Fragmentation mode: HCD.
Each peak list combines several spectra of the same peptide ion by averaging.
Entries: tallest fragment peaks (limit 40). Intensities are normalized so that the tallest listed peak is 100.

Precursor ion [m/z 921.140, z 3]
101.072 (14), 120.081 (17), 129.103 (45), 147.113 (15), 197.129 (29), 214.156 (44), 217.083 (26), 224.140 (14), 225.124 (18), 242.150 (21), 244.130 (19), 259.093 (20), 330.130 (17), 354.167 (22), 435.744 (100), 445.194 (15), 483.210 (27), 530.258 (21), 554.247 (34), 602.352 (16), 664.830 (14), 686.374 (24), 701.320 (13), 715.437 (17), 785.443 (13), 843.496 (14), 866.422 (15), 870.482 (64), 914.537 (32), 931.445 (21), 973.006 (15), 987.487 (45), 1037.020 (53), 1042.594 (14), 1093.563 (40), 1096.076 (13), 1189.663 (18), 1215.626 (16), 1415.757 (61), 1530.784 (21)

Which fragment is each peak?
y1 +K = 147.113, y5 = 602.352, y6 +L = 715.437, y7 +Q = 843.496, y8 +A = 914.537, y9 +Q = 1042.594, y10 +F = 1189.663, y12 +PE = 1415.757, y13 +D = 1530.784, y17++ = 973.006, y19++ +FV = 1096.076, b2 +QL = 242.150, y1-H2O = 129.103, b2-H2O = 224.140, b2-NH3 = 225.124, b3-NH3 = 354.167, b4-NH3 = 483.210, b5-NH3 = 554.247, b6-NH3 = 701.320, b12-H2O++ = 664.830, a1 = 101.072, a2 = 214.156, internal KD = 244.130, internal EE = 259.093, internal EEA = 330.130, Imm-F = 120.081

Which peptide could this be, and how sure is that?
1. QLEEAFVSAQKDPEFQAQLNDLLK, 99%

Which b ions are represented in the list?
b2.

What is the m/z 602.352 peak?
That peak, m/z 602.352, is y5: the last 5 residues (NDLLK), charge 1+.

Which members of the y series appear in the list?
y1, y5, y6, y7, y8, y9, y10, y12, y13, y17 and y19.